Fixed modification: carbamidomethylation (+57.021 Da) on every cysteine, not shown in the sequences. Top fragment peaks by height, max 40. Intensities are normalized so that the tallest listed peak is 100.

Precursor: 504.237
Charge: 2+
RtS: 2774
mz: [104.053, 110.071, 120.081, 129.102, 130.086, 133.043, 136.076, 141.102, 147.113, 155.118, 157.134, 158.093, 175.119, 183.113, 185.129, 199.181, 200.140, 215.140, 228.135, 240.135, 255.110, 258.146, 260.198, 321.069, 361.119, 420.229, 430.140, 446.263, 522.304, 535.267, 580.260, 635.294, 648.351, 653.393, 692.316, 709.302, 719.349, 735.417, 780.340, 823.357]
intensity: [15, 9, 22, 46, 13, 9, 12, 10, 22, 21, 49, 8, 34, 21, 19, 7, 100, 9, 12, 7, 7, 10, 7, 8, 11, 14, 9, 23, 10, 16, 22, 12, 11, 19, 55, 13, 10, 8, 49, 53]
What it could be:
* NIAECCLK - 0.99
Elemental formula: C40H70N12O14S2; Intensity explained: 39%; Species: Fusobacterium nucleatum; Order not shown by the fragments: N1-I2
Fragment ions:
y1-H2O: 129.10
y1-NH3: 130.09
Imm-C(cam): 133.04
y1: 147.11
a2: 200.14
b2: 228.14
y2: 260.20
int(AEC): 361.12
y3: 420.23
y4: 580.26
y5: 709.30
y6: 780.34

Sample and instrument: The sample analysed here came from Fusobacterium nucleatum subsp. nucleatum ATCC 23726. Sample conditions: strain: ATCC 23726; material: cells; genome: NZ_CP028109.1. Digested with trypsin. Recorded with HCD fragmentation (instrument: Orbitrap Fusion).